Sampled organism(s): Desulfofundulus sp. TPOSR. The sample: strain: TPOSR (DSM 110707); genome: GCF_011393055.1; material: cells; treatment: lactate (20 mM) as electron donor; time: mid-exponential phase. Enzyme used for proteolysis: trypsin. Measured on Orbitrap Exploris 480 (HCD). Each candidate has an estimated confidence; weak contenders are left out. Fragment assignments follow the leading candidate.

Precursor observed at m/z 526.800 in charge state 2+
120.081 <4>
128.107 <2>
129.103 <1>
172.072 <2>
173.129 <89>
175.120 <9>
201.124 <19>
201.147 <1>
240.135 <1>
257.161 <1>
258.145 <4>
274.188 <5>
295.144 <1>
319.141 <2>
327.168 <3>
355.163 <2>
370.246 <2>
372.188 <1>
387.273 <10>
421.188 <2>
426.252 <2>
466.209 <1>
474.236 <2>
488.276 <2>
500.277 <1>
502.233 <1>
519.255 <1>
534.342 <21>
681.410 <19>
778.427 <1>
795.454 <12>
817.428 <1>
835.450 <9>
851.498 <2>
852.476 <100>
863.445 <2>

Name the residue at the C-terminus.
Arginine [R].

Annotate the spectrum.
| m/z | ion |
|---|---|
| 175.120 | y1 |
| 274.188 | y2 |
| 387.273 | y3 |
| 534.342 | y4 |
| 681.410 | y5 |
| 795.454 | y6 |
| 852.476 | y7 |
| 201.124 | b2 |
| 258.145 | b3 |
| 372.188 | b4 |
| 519.255 | b5 |
| 257.161 | y2-NH3 |
| 370.246 | y3-NH3 |
| 778.427 | y6-NH3 |
| 835.450 | y7-NH3 |
| 240.135 | b3-H2O |
| 355.163 | b4-NH3 |
| 502.233 | b5-NH3 |
| 173.129 | a2 |
| 172.072 | int(GN) |
| 295.144 | int(FF) |
| 319.141 | int(GNF) |
| 466.209 | int(GNFF) |
| 120.081 | Imm-F |

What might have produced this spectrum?
SLGNFFLVR, probability 0.99

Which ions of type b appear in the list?
b2, b3, b4 and b5.

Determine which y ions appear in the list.
y1, y2, y3, y4, y5, y6 and y7.

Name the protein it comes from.
Cysteine--tRNA ligase (cysS, A0A6N7IR01, Desulfofundulus thermobenzoicus), residues 268 to 276; it is shared, with other genes numbering 1.

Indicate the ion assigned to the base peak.
You are looking at y7 at m/z 852.476, which corresponds to the last 7 residues (GNFFLVR), charge 1+.